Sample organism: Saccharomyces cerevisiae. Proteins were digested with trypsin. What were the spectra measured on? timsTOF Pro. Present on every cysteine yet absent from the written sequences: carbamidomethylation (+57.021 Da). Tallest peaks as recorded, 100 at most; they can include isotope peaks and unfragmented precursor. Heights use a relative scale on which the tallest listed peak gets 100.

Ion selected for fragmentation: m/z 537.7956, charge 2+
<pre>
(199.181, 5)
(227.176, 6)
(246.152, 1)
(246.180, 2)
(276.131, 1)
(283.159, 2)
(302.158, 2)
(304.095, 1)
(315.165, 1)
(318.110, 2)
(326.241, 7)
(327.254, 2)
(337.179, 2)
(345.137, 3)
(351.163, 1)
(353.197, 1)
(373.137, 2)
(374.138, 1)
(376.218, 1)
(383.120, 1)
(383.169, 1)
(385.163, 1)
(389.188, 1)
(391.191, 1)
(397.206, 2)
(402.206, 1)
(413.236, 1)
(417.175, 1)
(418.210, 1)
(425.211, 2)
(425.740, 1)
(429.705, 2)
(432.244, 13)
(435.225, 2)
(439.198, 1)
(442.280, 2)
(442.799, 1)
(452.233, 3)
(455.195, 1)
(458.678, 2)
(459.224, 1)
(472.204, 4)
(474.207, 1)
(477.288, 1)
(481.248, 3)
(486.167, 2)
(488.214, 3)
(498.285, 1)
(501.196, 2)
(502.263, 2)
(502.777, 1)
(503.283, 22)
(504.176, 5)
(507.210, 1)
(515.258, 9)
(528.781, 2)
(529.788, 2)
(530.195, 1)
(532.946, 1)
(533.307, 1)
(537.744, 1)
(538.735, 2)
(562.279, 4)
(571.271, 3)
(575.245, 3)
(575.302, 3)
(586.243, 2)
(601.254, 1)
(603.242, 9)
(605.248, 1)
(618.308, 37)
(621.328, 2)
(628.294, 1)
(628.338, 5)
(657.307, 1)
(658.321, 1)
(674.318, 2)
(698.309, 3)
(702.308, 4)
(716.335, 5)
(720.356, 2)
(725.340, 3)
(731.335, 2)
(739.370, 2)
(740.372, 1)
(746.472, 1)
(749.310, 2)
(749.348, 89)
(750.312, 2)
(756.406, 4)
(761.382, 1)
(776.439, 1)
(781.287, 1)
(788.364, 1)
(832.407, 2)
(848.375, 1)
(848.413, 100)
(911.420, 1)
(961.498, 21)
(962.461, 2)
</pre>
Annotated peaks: 246.180 -> y2, 432.244 -> y4, 503.283 -> y5, 618.308 -> y6, 749.348 -> y7, 848.413 -> y8, 961.498 -> y9, 481.248 -> y9(2+), 227.176 -> b2, 326.241 -> b3, 731.335 -> y7-H2O, 199.181 -> a2, 318.110 -> internal-MDA, 373.137 -> internal-DAGE, 459.224 -> internal-LVMD
Putative IDs: {"ILVMDAGEVK": "80%", "IIVMDAGEVK": "15%"}
I/L variants: identical fragment masses.